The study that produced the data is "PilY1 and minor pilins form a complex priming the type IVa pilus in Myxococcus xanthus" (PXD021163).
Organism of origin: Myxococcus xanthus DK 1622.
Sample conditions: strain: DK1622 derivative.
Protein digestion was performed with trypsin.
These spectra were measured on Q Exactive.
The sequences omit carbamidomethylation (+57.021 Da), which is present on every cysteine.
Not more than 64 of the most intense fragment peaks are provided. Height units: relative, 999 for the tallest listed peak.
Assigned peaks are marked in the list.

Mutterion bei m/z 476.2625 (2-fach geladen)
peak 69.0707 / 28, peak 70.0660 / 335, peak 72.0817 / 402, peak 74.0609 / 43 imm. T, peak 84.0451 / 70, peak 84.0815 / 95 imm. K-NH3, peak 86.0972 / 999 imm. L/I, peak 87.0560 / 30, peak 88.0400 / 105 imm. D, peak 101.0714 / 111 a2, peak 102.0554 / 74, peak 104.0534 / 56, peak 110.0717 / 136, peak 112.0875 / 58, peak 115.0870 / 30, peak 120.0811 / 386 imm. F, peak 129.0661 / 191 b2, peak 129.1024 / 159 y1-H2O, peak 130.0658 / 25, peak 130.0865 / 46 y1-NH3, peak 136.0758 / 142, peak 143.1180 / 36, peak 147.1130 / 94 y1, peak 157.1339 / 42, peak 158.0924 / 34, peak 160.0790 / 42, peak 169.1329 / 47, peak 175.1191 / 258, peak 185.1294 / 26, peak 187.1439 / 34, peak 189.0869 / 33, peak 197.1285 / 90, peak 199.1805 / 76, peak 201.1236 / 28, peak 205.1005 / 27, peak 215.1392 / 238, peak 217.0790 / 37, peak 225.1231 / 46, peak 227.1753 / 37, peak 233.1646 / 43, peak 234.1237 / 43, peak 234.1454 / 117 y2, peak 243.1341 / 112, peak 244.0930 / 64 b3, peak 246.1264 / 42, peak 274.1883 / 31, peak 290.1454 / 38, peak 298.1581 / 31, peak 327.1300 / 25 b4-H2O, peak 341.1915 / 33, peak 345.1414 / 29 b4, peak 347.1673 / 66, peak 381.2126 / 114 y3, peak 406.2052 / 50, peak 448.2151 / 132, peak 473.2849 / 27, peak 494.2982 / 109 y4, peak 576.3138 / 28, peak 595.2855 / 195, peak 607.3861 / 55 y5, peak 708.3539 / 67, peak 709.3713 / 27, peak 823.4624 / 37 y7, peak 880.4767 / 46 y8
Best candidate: AGDTILFSK (almost certain, 99%)
PTMs: none | Molecular formula: C43H70N10O14 | Error: +3.3 ppm | Matched intensity: 45% | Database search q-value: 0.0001 | Protein: Co-chaperonin GroES (groES, Q1D2S2) | Position in protein: 61-69 | Residues the ladder does not order: none